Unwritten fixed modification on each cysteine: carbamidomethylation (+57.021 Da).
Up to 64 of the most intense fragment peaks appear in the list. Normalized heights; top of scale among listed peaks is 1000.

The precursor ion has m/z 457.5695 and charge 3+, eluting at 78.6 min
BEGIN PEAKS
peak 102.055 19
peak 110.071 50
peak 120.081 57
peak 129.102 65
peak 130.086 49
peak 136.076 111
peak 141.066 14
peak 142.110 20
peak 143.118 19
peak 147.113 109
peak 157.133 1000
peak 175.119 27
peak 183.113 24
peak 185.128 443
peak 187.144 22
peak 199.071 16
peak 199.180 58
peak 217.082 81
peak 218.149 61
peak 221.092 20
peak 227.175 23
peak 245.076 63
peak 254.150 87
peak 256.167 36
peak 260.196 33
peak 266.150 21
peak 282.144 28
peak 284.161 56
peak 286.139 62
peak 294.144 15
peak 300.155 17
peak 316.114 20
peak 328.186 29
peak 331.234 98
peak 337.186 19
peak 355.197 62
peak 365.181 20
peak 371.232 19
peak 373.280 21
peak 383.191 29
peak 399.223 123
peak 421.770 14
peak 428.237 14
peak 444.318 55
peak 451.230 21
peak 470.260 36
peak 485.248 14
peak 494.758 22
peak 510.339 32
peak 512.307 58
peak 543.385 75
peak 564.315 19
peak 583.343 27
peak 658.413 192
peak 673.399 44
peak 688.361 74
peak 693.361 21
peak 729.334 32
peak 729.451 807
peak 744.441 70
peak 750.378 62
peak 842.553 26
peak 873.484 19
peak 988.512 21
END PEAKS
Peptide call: AN[Ammonia-loss]LTDEAYHLIK (prob. 70%); or other (prob. 30%)
Observed mass: 1369.687 Da
Assigned peaks:
m/z 147.113: y1 +K
m/z 260.196: y2 +I
m/z 373.280: y3 +L
m/z 187.144: y3++
m/z 510.339: y4 +H
m/z 673.399: y5 +Y
m/z 744.441: y6 +A
m/z 873.484: y7 +E
m/z 988.512: y8 +D
m/z 494.758: y8++
m/z 282.144: b3 +AN[Ammonia-loss]L
m/z 383.191: b4 +T
m/z 129.102: y1-H2O
m/z 130.086: y1-NH3
m/z 428.237: y7-H2O++
m/z 365.181: b4-H2O
m/z 141.066: a2
m/z 254.150: a3
m/z 355.197: a4
m/z 102.055: immonium E
m/z 110.071: immonium H
m/z 136.076: immonium Y

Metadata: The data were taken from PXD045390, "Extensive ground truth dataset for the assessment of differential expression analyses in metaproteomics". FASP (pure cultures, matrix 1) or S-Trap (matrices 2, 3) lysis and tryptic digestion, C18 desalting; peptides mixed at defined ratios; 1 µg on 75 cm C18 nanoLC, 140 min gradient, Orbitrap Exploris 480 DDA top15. Digestion: trypsin. Data were collected with HCD fragmentation on Orbitrap Exploris 480.